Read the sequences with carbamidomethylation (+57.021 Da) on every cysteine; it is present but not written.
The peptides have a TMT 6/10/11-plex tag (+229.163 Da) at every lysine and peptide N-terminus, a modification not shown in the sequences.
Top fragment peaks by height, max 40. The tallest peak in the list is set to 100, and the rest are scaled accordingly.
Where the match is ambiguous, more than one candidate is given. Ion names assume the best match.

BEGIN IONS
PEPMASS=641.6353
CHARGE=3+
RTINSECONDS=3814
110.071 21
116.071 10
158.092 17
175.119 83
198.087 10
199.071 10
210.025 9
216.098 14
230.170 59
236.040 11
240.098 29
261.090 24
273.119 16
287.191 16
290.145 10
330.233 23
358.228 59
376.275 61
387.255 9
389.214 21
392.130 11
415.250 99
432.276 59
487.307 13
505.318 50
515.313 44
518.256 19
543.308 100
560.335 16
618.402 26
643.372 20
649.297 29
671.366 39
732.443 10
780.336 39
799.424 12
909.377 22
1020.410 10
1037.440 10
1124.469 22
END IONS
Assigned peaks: y1+ at 175.119 | y2+ at 290.145 | y3+ at 389.214 | y4+ at 518.256 | y5+ at 649.297 | y6+ at 780.336 | y7+ at 909.377 | y8+ at 1037.440 | y9+ at 1124.469 | b1+ at 287.191 | b2+ at 358.228 | b3+ at 415.250 | b4+ at 543.308 | b5+ at 671.366 | b6+ at 799.424 | y1-NH3+ at 158.092 | y2-NH3+ at 273.119 | y8-NH3+ at 1020.410 | a2+ at 330.233 | a3+ at 387.255 | a4+ at 515.313 | a5+ at 643.372 | internal-QS-H2O at 198.087 | internal-QS at 216.098 | internal-EM at 261.090 | internal-EMM at 392.130 | tag ion at 230.170
Candidates, best first:
* GAGQQQSQEMMEVDR, very strong
Modifications: only the fixed ones | Monoisotopic mass: 1921.8825 Da | Precursor error: +0.8 ppm | Share of listed intensity explained: 72% | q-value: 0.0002 | Protein: Protein phosphatase 1 regulatory subunit 7 (PPP1R7, Q15435) | Protein positions: 6-20 | Observed mass: 1921.884 Da

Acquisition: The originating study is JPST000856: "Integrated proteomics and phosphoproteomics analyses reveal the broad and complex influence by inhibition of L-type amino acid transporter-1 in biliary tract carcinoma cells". Organism of origin: Homo sapiens. Conditions of this sample: strain: KKU-213; material: biliary tract cancer cells; extract: whole proteome. Proteins were subjected to digestion with trypsin. Analysis was carried out on Q Exactive.